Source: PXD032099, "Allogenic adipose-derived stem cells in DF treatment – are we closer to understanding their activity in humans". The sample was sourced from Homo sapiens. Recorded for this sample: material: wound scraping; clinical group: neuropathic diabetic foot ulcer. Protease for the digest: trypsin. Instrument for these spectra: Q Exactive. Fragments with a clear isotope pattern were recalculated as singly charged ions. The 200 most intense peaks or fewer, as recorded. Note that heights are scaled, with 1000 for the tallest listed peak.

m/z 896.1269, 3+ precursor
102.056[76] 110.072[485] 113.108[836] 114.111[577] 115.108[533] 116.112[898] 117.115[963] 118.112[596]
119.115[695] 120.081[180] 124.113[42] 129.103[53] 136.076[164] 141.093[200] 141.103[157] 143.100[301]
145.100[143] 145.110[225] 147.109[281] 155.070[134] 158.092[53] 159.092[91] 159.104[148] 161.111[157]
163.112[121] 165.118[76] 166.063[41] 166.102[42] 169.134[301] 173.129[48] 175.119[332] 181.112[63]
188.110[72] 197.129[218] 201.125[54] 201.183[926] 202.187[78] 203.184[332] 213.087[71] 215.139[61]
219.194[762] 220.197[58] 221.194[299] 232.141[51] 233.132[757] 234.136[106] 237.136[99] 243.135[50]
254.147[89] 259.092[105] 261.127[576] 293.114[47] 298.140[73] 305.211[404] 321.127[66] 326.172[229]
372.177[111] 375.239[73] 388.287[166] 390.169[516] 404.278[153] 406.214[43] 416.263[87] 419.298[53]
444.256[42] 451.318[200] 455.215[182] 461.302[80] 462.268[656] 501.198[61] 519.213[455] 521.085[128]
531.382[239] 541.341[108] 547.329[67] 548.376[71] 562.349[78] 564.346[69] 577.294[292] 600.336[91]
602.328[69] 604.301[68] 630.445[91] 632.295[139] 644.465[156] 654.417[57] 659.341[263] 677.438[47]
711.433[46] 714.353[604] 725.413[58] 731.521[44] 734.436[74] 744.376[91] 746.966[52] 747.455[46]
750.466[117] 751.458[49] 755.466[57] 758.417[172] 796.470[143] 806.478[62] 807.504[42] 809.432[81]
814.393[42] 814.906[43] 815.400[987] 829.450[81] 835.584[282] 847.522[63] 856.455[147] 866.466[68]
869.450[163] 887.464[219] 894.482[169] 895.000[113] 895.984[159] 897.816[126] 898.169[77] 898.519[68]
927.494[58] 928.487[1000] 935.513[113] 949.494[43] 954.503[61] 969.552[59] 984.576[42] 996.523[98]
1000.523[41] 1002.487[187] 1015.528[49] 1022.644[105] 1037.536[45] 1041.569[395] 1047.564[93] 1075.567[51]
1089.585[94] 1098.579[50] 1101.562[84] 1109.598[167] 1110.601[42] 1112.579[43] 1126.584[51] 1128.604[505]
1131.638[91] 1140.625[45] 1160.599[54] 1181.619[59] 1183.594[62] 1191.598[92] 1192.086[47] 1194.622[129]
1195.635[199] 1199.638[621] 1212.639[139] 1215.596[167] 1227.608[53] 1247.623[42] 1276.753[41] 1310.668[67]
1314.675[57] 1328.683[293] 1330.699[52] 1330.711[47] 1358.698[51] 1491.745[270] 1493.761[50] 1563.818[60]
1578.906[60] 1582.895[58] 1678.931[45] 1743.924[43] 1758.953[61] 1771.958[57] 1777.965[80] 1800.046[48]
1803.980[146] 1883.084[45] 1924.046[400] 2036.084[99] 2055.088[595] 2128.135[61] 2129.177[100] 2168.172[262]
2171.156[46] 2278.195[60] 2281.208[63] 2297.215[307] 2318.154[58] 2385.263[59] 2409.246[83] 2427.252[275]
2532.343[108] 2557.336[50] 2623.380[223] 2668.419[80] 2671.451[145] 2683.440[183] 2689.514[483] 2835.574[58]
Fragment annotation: 175.12 = y1 +R, 375.24 = y3 +SI, 462.27 = y4 +S, 577.29 = y5 +D, 714.35 = y6 +H, 815.40 = y7 +T, 928.49 = y8 +L, 1041.57 = y9 +I, 1128.60 = y10 +S, 1199.64 = y11 +A, 1328.68 = y12 +E, 1491.75 = y13 +Y, 1924.05 = y14 +K(+304.21), 2055.09 = y15 +M, 2168.17 = y16 +I, 2297.22 = y17 +E, 261.13 = b2 +M(+15.99)L, 390.17 = b3 +E, 519.21 = b4 +E, 632.30 = b5 +I, 1195.64 = b7 +MK(+304.21), 1358.70 = b8 +Y, 744.38 = b9^2+ +E, 158.09 = y1-NH3, 444.26 = y4-H2O, 1181.62 = y11-H2O, 1310.67 = y12-H2O, 2409.25 = y18-NH3, 197.13 = b2-CH4SO, 326.17 = b3-CH4SO, 455.22 = b4-CH4SO, 501.20 = b4-H2O, 1131.64 = b7-CH4SO, 927.49 = b13-H2O^2+, 1247.62 = b19-H2O^2+, 233.13 = a2, 604.30 = a5, 1330.71 = a8, 173.13 = int(SI-CO), 201.13 = int(SI), 215.14 = int(LT), 243.14 = int(LE), 259.09 = int(EE), 293.11 = int(YE), 372.18 = int(LEE), 564.35 = int(MK(+304.21)), 677.44 = int(IMK(+304.21)), 725.41 = int(K(+304.21)YE), 806.48 = int(EIMK(+304.21)), 856.46 = int(MK(+304.21)YE), 102.06 = Imm-E, 110.07 = Imm-H, 136.08 = Imm-Y, 305.21 = whole tag, 113.11 = tag reporter, 114.11 = tag reporter, 115.11 = tag reporter, 116.11 = tag reporter, 117.12 = tag reporter, 118.11 = tag reporter, 119.12 = tag reporter, 234.14 = a2 iso1
Plausible peptides:
* M(+15.99)LEEIMK(+304.21)YEASILTHDSSIR, 0.99
Mods: oxidation on M1 and an iTRAQ 8-plex tag on K7; Molecular formula: C109[13C]7H192N29[15N]O38S2; Precursor error: -2.7 ppm; Share of listed intensity explained: 54%; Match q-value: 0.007; Protein: Fibrinogen gamma chain (FGG, P02679); Location: 115-134; Neutral mass: 2685.359 Da